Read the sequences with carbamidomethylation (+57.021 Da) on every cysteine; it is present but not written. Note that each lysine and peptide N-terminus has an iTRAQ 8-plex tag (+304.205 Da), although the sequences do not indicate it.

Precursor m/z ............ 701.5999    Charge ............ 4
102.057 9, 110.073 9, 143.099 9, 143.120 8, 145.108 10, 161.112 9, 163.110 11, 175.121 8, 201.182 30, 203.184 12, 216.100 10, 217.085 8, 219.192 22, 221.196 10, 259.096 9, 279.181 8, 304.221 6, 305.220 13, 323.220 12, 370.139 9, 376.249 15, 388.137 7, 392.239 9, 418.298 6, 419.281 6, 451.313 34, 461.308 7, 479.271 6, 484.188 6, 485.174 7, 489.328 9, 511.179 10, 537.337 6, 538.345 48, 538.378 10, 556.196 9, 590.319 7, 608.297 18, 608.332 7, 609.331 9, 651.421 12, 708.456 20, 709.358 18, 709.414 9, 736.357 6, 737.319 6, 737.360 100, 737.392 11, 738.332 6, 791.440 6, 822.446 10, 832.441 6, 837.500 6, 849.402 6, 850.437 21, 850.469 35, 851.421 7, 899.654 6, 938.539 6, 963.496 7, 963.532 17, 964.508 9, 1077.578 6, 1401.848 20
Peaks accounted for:
b1	392.239
y1	451.313
b2	479.271
y2	538.345
b3-H2O	590.319
y3	651.421
y4	708.456
a4	709.358
b4	737.360
a5	822.446
b5-H2O	832.441
y5	837.500
b5	850.437
y6	938.539
b6	963.532
b7	1077.578
Potential peptides:
* SSEEIINTGNDASENTEGLSK 0.99
Molecular formula: C101[13C]14H191N31[15N]2O47
Monoisotopic mass: 2802.3980 Da
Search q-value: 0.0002

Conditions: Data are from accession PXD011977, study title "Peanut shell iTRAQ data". Organism of origin: Arachis hypogaea. The sample: run type: fraction series; material: shell; extract: high-pH reversed-phase peptide fraction; itraq channels: mixed treatment conditions. Protease for the digest: trypsin. Data acquired on TripleTOF 5600.